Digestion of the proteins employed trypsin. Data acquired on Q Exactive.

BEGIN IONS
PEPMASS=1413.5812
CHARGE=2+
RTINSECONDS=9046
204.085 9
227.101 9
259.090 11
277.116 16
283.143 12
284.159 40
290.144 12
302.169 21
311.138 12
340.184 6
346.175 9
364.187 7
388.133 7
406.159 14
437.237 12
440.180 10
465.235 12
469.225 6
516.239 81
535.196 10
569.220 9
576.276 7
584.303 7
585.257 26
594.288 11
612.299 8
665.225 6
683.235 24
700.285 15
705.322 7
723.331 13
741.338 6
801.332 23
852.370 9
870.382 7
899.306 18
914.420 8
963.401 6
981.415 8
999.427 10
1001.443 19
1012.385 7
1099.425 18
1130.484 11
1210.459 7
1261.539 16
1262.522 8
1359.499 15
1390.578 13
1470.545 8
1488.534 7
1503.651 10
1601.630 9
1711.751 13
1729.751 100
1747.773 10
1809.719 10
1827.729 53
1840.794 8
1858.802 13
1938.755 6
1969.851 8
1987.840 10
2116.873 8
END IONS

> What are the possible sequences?
TSLYFEEEPELEMESLTDS(ph)PEDR
Match confidence: 0.99
Also possible: none

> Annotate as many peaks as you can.
227.10 → int EP
259.09 → int EE
277.12 → int FE
283.14 → int YF-CO
284.16 → b_3-H2O
290.14 → y_2
302.17 → b_3
311.14 → int YF
340.18 → int PEL
346.18 → int SLY-H2O
364.19 → int SLY
388.13 → int EEE
406.16 → int FEE
437.24 → a_4
440.18 → int YFE
465.24 → b_4
469.23 → int EPEL
516.24 → y_4
535.20 → int FEEE
569.22 → int YFEE
584.30 → a_5
585.26 → y_5-H3PO4
594.29 → b_5-H2O
612.30 → b_5
665.23 → y_5-H2O
683.24 → y_5
700.29 → y_6-H3PO4
723.33 → b_6-H2O
741.34 → b_6
801.33 → y_13++
852.37 → b_7-H2O
870.38 → b_7
899.31 → y_7
914.42 → y_8-H3PO4
981.42 → b_8-H2O
999.43 → b_8
1001.44 → y_9-H3PO4
1012.39 → y_8
1099.43 → y_9
1130.48 → y_10-H3PO4
1210.46 → y_10-H2O
1261.54 → y_11-H3PO4
1359.50 → y_11
1390.58 → y_12-H3PO4
1470.55 → y_12-H2O
1488.53 → y_12
1503.65 → y_13-H3PO4
1601.63 → y_13
1729.75 → y_15-H3PO4
1809.72 → y_15-H2O
1827.73 → y_15
1858.80 → y_16-H3PO4
1938.76 → y_16-H2O
1987.84 → y_17-H3PO4
2116.87 → y_18-H3PO4

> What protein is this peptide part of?
Protein piccolo (PCLO, F7HKA9, Macaca mulatta), residues 1667 to 1689; number of other genes with the same peptide: 1.